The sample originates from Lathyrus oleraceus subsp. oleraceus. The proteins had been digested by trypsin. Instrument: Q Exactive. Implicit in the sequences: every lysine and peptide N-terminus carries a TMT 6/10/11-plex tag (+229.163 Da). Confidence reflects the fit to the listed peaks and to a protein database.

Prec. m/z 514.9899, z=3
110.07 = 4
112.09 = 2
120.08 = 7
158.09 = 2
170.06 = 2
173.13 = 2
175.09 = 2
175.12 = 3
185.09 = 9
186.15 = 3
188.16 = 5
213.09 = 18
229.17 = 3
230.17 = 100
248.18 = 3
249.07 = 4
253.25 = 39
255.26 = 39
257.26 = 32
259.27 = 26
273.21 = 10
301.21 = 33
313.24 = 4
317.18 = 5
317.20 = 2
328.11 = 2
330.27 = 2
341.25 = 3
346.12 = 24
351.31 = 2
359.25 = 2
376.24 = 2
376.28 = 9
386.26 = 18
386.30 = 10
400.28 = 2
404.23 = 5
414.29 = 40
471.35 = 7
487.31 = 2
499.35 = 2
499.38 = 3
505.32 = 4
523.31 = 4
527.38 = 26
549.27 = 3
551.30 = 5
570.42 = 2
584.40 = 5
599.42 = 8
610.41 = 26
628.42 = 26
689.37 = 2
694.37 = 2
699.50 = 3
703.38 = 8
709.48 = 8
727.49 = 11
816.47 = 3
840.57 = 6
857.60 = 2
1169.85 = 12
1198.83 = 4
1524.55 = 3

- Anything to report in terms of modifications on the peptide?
  Modifications to report: none.

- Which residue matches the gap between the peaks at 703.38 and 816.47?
  The peaks are 113.09 apart, matching leucine or isoleucine (L/I) with residue mass 113.08.

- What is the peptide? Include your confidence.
  AILTVLKPDD
P(correct): 99%

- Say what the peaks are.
  230.17 tag ion, 249.07 y2, 273.21 a1, 301.21 b1, 328.11 y3-H2O, 346.12 y3, 386.30 a2, 414.29 b2, 499.38 a3, 527.38 b3, 570.42 VLK internal, 599.42 b7 2+, 610.41 b4-H2O, 628.42 b4, 699.50 a5, 703.38 y4, 709.48 b5-H2O, 727.49 b5, 816.47 y5, 840.57 b6

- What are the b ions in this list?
  b1, b2, b3, b4, b5, b6 and b7.

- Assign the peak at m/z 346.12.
  m/z 346.12 represents y3, namely the last 3 residues (PDD), charge 1+.